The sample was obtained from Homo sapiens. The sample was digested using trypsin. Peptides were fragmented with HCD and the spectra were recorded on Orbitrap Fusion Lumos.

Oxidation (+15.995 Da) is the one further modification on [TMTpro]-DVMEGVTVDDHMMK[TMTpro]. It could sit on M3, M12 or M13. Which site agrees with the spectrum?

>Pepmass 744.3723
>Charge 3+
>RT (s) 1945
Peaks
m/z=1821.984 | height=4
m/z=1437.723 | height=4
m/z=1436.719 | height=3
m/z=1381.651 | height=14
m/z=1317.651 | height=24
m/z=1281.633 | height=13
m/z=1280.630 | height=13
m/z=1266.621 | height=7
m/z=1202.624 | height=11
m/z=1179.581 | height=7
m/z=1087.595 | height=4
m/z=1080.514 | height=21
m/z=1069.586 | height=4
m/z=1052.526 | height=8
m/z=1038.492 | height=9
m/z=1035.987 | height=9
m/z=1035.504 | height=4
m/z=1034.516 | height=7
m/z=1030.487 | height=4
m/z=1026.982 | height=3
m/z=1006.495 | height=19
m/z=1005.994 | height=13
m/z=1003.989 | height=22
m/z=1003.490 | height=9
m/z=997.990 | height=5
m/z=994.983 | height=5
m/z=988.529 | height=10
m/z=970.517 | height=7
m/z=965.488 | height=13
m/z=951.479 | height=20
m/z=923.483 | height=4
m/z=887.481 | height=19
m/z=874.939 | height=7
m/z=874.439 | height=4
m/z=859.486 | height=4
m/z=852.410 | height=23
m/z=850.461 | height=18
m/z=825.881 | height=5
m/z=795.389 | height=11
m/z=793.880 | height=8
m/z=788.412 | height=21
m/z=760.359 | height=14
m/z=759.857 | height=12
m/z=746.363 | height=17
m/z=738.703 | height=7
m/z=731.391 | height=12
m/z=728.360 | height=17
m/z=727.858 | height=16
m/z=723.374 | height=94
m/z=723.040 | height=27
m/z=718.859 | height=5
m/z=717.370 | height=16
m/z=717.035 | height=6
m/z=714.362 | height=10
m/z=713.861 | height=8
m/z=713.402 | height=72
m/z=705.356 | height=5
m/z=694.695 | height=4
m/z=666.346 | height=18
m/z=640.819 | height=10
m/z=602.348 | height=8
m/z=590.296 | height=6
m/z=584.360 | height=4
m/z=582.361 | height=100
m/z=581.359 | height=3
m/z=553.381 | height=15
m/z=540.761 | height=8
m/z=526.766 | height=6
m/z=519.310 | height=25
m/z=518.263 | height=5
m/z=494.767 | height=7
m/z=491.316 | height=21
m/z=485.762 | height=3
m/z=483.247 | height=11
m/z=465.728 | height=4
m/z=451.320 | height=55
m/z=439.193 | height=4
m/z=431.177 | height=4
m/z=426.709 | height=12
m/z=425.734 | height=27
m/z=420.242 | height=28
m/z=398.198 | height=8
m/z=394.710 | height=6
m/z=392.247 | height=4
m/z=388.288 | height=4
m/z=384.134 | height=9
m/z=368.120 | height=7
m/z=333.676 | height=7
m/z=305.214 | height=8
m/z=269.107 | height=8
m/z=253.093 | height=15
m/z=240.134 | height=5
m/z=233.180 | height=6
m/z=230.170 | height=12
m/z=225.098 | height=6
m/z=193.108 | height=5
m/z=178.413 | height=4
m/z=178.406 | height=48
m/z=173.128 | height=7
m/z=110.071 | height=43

The site turns out to be M3: [TMTpro]-DVM[Oxidation]EGVTVDDHMMK[TMTpro]. A fit to y4++ at 425.734, y3 at 713.402 and b5 at 852.410 is obtained with M3 and not with M12. Ion evidence (y4++ at 425.734, y2 at 582.361 and y3 at 713.402) fits M3, not M13.

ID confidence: almost certain
Ion assignments:
| m/z | ion |
|---|---|
| 110.071 | imm(H) |
| 225.098 | internal-DH-CO |
| 253.093 | internal-DH |
| 269.107 | internal-HM |
| 305.214 | tag ion |
| 368.120 | internal-DDH |
| 384.134 | internal-DHM |
| 392.247 | a1 |
| 420.242 | b1 |
| 425.734 | y4++ |
| 431.177 | internal-TVDD |
| 451.320 | y1 |
| 483.247 | y5++ |
| 491.316 | a2 |
| 519.310 | b2 |
| 540.761 | y6++ |
| 582.361 | y2 |
| 590.296 | y7++ |
| 602.348 | b3-CH4SO |
| 640.819 | y8++ |
| 666.346 | b3 |
| 713.402 | y3 |
| 718.859 | y10++ |
| 723.040 | precursor-CH4SO+++ |
| 731.391 | b4-CH4SO |
| 738.703 | precursor-NH3+++ |
| 759.857 | b11++ |
| 760.359 | b11++ isotope |
| 788.412 | b5-CH4SO |
| 795.389 | b4 |
| 850.461 | y4 |
| 852.410 | b5 |
| 887.481 | b6-CH4SO |
| 923.483 | a6 |
| 951.479 | b6 |
| 965.488 | y5 |
| 988.529 | b7-CH4SO |
| 1034.516 | b7-H2O |
| 1052.526 | b7 |
| 1080.514 | y6 |
| 1087.595 | b8-CH4SO |
| 1179.581 | y7 |
| 1202.624 | b9-CH4SO |
| 1266.621 | b9 |
| 1280.630 | y8 |
| 1281.633 | y8 isotope |
| 1317.651 | b10-CH4SO |
| 1381.651 | b10 |
| 1436.719 | y10 |
| 1437.723 | y10 isotope |